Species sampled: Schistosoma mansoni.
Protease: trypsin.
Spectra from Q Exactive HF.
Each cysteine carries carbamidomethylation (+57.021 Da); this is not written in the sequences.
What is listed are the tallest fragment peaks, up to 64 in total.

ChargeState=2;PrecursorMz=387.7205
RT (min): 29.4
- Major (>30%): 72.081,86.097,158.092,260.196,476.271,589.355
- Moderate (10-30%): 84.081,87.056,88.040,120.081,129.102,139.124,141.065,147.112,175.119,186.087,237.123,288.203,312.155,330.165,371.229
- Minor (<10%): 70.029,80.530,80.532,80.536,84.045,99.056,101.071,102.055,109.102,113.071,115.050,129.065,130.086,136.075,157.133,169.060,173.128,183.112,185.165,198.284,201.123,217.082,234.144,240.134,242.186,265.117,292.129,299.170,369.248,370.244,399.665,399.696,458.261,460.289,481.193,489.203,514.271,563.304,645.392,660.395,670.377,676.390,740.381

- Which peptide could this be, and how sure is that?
    NAISELK (very high, 99%)

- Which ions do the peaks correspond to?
  147.112 y1, 260.196 y2, 476.271 y4, 589.355 y5, 660.395 y6, 186.087 b2, 299.170 b3, 129.102 y1-H2O, 130.086 y1-NH3, 242.186 y2-H2O, 371.229 y3-H2O, 458.261 y4-H2O, 169.060 b2-NH3, 87.056 a1, 158.092 a2, 173.128 internal-IS-CO, 183.112 internal-IS-H2O, 201.123 internal-IS, 217.082 internal-SE, 312.155 internal-ISE-H2O, 330.165 internal-ISE, 84.045 E-H2O immonium, 84.081 K-NH3 immonium, 86.097 L/I immonium, 102.055 E immonium

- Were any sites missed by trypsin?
  No missed cleavages.

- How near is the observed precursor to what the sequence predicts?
  The calculated m/z comes out at 387.7214, for an error of -2.4 ppm.

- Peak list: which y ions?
  y1, y2, y4, y5 and y6.

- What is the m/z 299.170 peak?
  The peak at m/z 299.170 is b3: the first 3 residues (NAI), charge 1+.